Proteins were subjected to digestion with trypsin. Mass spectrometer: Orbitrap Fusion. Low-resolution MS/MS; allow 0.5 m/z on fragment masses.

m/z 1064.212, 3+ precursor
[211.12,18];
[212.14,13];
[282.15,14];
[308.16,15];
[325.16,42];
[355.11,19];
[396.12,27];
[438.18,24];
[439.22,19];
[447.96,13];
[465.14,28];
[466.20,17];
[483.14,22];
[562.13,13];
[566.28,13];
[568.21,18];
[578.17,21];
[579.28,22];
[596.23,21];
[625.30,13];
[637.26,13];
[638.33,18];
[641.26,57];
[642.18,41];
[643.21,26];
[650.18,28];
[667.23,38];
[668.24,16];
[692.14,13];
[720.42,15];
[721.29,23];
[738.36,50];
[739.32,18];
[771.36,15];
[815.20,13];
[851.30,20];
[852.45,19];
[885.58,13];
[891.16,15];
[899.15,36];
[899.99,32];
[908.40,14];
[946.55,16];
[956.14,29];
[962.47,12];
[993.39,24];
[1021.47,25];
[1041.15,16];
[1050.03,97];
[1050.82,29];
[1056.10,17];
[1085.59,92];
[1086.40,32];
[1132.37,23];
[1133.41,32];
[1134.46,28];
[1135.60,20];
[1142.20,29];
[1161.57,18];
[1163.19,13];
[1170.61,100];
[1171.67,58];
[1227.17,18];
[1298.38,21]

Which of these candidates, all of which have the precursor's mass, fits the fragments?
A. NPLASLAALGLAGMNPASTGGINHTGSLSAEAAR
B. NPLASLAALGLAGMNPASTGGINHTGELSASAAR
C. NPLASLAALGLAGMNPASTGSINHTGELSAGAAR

B (NPLASLAALGLAGMNPASTGGINHTGELSASAAR).

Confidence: 99%
Labelled peaks: [(1170.61, "y25 2+"), (1050.03, "y22 2+"), (1085.59, "y23 2+"), (738.36, "b8"), (325.16, "b3"), (667.23, "b7"), (899.15, "y19 2+"), (956.14, "y20 2+ or y31 3+"), (1142.20, "y24 2+"), (465.14, "b5-H2O"), (396.12, "b4"), (1021.47, "b11 or y21 2+"), (721.29, "b8-NH3 or y15 2+"), (483.14, "b5"), (1298.38, "y28 2+"), (596.23, "b6"), (578.17, "b6-H2O"), (851.30, "b9"), (1227.17, "y26 2+"), (739.32, "b8 isotope"), (668.24, "b7 isotope"), (771.36, "y16 2+"), (908.40, "b10"), (562.13, "y6"), (962.47, "y10")]